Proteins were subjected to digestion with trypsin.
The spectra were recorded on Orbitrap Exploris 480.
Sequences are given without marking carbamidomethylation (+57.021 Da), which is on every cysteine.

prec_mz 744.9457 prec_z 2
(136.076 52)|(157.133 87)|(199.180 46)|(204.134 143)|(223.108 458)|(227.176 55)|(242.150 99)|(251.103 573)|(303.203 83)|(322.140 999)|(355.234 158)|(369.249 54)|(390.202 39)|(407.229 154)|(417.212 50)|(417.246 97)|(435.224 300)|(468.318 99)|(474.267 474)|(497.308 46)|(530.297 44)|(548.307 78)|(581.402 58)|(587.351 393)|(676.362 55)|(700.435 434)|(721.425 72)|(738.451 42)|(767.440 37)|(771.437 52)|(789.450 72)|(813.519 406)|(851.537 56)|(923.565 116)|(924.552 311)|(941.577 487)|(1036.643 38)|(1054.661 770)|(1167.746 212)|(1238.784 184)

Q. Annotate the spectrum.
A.
y2: 204.13
y3: 303.20
y4: 417.25
y5: 474.27
y6: 587.35
y7: 700.44
y8: 813.52
y9: 941.58
y10: 1054.66
y11: 1167.75
y12: 1238.78
b2: 251.10
b3: 322.14
b4: 435.22
b5: 548.31
b6: 676.36
b7: 789.45
y9-NH3: 924.55
b4-H2O: 417.21
b5-H2O: 530.30
b7-H2O: 771.44
a2: 223.11
a4: 407.23
int II-CO: 199.18
int II: 227.18
int IQ: 242.15
int IIQ: 355.23
int IIQL: 468.32
imm. Y: 136.08

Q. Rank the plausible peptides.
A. SYAIIQLLLGNVGK
Match probability: 99%